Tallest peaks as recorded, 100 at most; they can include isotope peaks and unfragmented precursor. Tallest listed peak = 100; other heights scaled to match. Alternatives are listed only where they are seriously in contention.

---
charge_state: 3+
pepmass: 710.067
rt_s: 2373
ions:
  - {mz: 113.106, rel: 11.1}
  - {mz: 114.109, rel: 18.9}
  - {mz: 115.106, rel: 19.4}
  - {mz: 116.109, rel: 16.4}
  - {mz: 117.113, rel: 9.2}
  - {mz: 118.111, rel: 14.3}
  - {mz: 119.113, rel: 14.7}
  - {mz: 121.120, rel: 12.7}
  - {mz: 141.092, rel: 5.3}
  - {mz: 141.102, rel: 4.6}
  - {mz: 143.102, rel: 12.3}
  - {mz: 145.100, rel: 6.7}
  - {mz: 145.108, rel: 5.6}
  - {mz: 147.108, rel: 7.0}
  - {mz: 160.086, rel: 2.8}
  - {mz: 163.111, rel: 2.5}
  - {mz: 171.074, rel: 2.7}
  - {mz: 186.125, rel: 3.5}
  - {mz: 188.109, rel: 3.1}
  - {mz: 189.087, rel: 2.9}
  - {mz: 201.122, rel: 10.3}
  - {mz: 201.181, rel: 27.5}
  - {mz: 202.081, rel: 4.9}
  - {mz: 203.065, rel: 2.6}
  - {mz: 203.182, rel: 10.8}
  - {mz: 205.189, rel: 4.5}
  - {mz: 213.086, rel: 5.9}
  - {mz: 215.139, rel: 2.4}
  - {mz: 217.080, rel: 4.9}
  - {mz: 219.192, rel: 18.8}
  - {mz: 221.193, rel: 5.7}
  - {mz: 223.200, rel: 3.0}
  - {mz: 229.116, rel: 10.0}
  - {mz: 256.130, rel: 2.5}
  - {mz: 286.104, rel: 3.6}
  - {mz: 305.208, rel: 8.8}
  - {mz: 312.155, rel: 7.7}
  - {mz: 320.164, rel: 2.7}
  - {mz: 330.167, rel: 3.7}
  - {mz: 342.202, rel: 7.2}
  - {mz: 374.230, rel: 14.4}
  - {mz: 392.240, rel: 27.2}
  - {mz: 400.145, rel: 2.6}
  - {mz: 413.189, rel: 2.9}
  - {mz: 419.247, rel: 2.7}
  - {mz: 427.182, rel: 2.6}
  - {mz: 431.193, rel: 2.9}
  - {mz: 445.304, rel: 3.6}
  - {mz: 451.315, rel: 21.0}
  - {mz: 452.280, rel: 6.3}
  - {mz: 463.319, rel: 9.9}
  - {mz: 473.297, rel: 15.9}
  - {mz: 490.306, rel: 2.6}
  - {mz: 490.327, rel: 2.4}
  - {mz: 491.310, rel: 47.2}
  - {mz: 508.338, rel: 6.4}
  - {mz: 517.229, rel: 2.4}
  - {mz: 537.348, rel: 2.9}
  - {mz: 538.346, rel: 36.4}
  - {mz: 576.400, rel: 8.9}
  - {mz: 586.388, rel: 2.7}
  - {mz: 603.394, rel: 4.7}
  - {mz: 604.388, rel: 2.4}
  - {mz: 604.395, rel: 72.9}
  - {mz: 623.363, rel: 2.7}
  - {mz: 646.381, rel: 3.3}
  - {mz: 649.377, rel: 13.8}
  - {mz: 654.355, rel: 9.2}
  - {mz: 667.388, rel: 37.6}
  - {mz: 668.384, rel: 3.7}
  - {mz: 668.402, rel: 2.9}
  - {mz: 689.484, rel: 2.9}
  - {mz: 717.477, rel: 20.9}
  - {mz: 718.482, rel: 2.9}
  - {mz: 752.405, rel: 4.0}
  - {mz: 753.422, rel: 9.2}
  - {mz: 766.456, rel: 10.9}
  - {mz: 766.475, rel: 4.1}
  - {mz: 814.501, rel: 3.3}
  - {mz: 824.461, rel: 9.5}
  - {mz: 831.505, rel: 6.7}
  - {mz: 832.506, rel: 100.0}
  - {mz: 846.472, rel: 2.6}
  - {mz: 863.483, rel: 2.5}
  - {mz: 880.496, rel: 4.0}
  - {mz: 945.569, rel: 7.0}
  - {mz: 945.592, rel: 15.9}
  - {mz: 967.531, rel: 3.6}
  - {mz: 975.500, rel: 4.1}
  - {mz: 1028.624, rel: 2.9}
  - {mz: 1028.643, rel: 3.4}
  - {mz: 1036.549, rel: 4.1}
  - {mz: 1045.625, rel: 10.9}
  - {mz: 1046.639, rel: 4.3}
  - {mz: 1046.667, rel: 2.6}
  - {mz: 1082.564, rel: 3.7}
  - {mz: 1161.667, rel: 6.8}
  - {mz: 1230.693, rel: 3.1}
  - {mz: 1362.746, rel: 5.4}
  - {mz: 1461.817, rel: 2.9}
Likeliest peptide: [iTRAQ8plex]-SVLLDLTDSNVESK[iTRAQ8plex] (prob. 99%)
Molecular formula: C78[13C]14H158N22[15N]2O32
Intensity explained: 69%
Cleavages seen: 13 of 13
Protein match: CD109 antigen (Cd109, Q8R422)
Location: 865-878
Neutral mass: 2127.179 Da
Stretches of unproven order: none
Fragment assignments:
451.32	y1 +K[iTRAQ8plex]
538.35	y2 +S
667.39	y3 +E
766.46	y4 +V
880.50	y5 +N
967.53	y6 +S
1082.56	y7 +D
392.24	b1 +[iTRAQ8plex]-S
491.31	b2 +V
604.40	b3 +L
717.48	b4 +L
832.51	b5 +D
945.59	b6 +L
1161.67	b8 +TD
1362.75	b10 +SN
1461.82	b11 +V
649.38	y3-H2O
863.48	y5-NH3
473.30	b2-H2O
586.39	b3-H2O
814.50	b5-H2O
1028.62	b7-H2O
1230.69	b9-H2O
463.32	a2
576.40	a3
689.48	a4
189.09	int TD-CO
201.12	int LD-CO
202.08	int SN
203.07	int DS
215.14	int LT
217.08	int TD
229.12	int LD
312.16	int DLT-H2O
330.17	int DLT
342.20	int LLD
305.21	cleaved tag
113.11	tag reporter
114.11	tag reporter
115.11	tag reporter
116.11	tag reporter
117.11	tag reporter
118.11	tag reporter
119.11	tag reporter
121.12	tag reporter
718.48	b4 13C

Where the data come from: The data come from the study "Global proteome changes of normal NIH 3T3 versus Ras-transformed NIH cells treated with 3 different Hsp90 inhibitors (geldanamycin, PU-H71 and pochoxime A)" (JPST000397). The sample was sourced from Mus musculus. Sample details: material: cultured fibroblast cells; time: 24 h treatment; medium: DMEM with 10% fetal bovine serum; mixed in run: normal NIH-3T3 and Ras-transformed NIH-3T3 cells treated with vehicle (DMSO), geldanamycin, PU-H71 or pochoxime A. Enzyme: trypsin. The mass spectrometer used for acquisition was TripleTOF 5600.